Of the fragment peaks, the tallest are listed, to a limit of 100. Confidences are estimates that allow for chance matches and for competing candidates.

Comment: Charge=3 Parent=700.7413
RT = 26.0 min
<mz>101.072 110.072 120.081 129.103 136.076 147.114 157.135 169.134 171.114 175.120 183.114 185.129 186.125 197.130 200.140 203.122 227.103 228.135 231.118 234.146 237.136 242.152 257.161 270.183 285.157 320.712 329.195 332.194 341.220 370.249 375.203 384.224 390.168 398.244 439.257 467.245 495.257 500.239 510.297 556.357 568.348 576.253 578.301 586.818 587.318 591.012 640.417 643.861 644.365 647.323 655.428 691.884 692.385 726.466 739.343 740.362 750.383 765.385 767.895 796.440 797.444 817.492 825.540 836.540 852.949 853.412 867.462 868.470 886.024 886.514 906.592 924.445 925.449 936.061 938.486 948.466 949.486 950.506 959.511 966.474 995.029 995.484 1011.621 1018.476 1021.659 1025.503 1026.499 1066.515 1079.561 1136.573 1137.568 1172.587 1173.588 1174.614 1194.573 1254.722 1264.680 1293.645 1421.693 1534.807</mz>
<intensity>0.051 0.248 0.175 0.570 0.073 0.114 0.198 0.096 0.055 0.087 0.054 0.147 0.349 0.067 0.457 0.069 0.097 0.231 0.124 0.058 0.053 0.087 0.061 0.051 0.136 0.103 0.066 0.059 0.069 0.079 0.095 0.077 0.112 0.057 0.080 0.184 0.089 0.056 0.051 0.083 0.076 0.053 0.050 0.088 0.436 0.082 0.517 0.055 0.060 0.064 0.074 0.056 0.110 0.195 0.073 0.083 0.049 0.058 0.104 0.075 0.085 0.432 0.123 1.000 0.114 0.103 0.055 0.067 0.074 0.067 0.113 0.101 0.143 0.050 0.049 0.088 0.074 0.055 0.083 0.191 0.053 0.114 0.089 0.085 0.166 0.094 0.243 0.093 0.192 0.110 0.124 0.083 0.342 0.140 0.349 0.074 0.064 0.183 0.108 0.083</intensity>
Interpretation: VMVHPDSSLIGKPVPIAALR
ID confidence: 0.99
Modified residues: none | Chemical formula: C95H162N26O25S | Mass error: +4.5 ppm | Bond coverage: 10 of 19 | Species: Acididesulfobacillus acetoxydans | Measured neutral mass: 2099.202 Da | Order not shown by the fragments: V1-M2, P5-L9, P15-L19
Fragment matches: immonium H = 110.072, y1 = 175.120, a2 = 203.122, b2 = 231.118, y6^2 = 320.712, y7^2 = 370.249, b4 = 467.245, int. PDSSL = 500.239, y17^3 = 591.012, y6 = 640.417, y16^2 = 817.492, y8 = 836.540, y17^2 = 886.024, a9 = 938.486, b9-18 = 948.466, b9 = 966.474, y10 = 1021.659, b10 = 1079.561, b11 = 1136.573, b11 M+1 = 1137.568, b12 = 1264.680
Likely co-fragmented peptide: LAGGVAVIQVGAATETEMKEK (3+, m/z 701.38): y1 = 147.114, b2 = 185.129, b3 = 242.152, b5 = 398.244, b7 = 568.348, y6 = 765.385, y8 = 995.484, y9 = 1066.515, y11 = 1194.573, y12 = 1293.645, y13 = 1421.693

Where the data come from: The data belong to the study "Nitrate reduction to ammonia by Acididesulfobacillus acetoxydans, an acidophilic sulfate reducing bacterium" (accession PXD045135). The sample derives from Acididesulfobacillus acetoxydans. Acididesulfobacillus acetoxydans, an acidophilic sulfate reducer, was grown with nitrate or sulfate as electron acceptor to find enzymes of dissimilatory nitrate reduction to ammonium. Comparative proteomics of four biological replicates per condition was performed. The sample: strain: DSM 29876; material: cells; medium: anoxic basal medium with glycerol and yeast extract; time: mid-exponential phase; treatment: nitrate as electron acceptor (20 mM nitrate). Protein digestion was performed with trypsin. MS2 spectra: HCD, acquired on Orbitrap Exploris 480.